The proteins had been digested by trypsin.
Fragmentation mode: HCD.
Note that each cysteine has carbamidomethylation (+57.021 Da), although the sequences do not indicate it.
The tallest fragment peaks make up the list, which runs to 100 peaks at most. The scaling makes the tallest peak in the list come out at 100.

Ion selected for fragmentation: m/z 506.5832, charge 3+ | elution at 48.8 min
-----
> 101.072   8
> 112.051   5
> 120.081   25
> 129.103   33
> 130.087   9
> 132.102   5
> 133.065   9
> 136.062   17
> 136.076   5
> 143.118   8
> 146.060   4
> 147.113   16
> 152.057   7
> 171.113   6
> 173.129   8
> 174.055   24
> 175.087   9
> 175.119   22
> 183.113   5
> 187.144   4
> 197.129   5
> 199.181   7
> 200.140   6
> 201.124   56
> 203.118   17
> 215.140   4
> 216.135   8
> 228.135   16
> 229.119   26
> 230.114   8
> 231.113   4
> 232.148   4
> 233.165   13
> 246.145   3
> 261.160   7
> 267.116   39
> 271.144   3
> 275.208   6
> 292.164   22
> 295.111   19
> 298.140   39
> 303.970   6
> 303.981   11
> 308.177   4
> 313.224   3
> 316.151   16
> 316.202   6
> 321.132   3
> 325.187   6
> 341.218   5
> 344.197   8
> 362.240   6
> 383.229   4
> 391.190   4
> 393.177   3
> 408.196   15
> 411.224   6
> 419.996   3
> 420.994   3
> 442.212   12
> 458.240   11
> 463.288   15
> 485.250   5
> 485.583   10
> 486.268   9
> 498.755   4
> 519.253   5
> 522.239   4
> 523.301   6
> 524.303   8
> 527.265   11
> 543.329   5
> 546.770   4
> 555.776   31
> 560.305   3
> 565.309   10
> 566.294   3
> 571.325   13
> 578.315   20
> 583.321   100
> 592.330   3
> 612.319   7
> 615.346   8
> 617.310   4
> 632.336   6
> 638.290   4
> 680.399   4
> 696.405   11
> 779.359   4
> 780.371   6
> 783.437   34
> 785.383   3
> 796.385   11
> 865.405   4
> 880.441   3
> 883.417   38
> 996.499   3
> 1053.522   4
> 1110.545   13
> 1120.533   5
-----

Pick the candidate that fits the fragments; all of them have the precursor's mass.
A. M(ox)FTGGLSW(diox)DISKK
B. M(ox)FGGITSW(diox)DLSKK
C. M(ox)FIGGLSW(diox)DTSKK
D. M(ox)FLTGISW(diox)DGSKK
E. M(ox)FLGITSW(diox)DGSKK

M(ox)FIGGLSW(diox)DTSKK, option C.

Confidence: 0.90
Matched peaks: imm(F) (120.081), y1-H2O (129.103), y1-NH3 (130.087), y1 (147.113), internal IGG (228.135), b2-CH4SO (231.113), y4++ (232.148), a2 (267.116), y2 (275.208), b2 (295.111), internal IGGL (341.218), b3-CH4SO (344.197), y3 (362.240), b3 (408.196), y7++ (442.212), b5-CH4SO (458.240), y4 (463.288), precursor-CH4SO+++ (485.250), y8++ (498.755), b5 (522.239), y9++ (527.265), y10-H2O++ (546.770), y10++ (555.776), y5-H2O (560.305), b6-CH4SO (571.325), y5 (578.315), y11++ (612.319), b6-H2O (617.310), y6-NH3 (779.359), y6 (796.385), y7-H2O (865.405), y7 (883.417), y8 (996.499), y9 (1053.522), y10 (1110.545)